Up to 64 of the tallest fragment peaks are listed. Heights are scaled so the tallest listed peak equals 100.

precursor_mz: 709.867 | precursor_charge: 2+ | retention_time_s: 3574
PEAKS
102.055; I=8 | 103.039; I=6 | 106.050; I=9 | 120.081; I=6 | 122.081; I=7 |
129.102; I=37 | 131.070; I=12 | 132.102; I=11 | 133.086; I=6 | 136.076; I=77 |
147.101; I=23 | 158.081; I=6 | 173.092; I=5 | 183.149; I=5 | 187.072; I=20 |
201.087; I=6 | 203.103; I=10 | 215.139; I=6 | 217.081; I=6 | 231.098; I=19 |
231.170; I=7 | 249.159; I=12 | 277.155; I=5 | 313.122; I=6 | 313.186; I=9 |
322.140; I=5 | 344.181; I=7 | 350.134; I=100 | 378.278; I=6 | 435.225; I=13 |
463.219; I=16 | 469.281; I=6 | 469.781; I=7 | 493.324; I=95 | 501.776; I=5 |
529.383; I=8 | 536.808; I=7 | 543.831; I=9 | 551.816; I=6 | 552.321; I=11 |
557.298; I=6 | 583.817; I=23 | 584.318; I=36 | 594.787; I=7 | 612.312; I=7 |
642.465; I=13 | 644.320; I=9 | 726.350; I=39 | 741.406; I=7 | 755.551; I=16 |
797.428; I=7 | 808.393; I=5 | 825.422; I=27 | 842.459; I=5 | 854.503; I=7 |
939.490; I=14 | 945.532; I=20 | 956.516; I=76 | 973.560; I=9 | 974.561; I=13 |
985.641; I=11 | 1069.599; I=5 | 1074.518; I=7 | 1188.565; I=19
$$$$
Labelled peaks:
mz,ion
132.102,y1
231.170,y2
956.516,y10
1069.599,y11
187.072,b2
350.134,b3
463.219,b4
1074.518,b11
1188.565,b12
594.787,b12(2+)
644.320,b13(2+)
939.490,y10-NH3
322.140,a3
435.225,a4
313.186,internal PSK
102.055,imm E
136.076,imm Y
Likeliest peptide: GEYLPSKGAGNNVL, 90%
Chemical formula: C62H99N17O21; Calculated monoisotopic mass: 1417.7201 Da; Bond coverage: 6 of 13; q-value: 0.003

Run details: Source organism: Homo sapiens. Experimental condition: strain: HMy2.C1R transfected with HLA-B*40:02; material: B lymphoblastoid cells; extract: HLA class I-bound peptides (W6/32 immunoaffinity, acid elution). No protease was used to prepare these peptides. Instrument: Q Exactive; fragmentation: HCD.